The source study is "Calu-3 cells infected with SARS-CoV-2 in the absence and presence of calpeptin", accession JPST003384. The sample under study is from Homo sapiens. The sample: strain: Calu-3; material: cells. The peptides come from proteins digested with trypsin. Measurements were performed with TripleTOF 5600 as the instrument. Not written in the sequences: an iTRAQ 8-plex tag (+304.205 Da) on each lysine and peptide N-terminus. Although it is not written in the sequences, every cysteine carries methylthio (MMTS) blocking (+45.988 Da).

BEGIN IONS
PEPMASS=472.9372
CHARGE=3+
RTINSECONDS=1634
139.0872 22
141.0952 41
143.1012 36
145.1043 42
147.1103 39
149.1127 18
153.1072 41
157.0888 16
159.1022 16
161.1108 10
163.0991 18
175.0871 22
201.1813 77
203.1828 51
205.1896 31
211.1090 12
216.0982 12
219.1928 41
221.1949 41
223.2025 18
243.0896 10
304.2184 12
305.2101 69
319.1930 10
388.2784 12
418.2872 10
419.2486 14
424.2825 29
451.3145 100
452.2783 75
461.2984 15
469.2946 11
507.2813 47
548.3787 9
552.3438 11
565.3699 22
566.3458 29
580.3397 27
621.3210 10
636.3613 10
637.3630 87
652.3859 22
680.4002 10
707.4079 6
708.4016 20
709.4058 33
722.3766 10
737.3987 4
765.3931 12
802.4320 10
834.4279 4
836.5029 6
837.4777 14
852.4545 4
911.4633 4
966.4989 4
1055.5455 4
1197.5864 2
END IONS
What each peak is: 216.0982 [internal AGS] | 419.2486 [y6++] | 424.2825 [a1+] | 451.3145 [y1+] | 452.2783 [b1+] | 552.3438 [a2+] | 565.3699 [y2+] | 580.3397 [b2+] | 637.3630 [b3+] | 652.3859 [y3+] | 708.4016 [b4+] | 709.4058 [y4+] | 834.4279 [b6-H2O+] | 837.4777 [y6+] | 852.4545 [b6+] | 966.4989 [b7+]
Putative IDs:
  FQGAGSNK, 0.99
Mass error: -6.0 ppm
Share of listed intensity explained: 34%
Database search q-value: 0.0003
Protein's organism: Homo sapiens
Observed mass: 1415.790 Da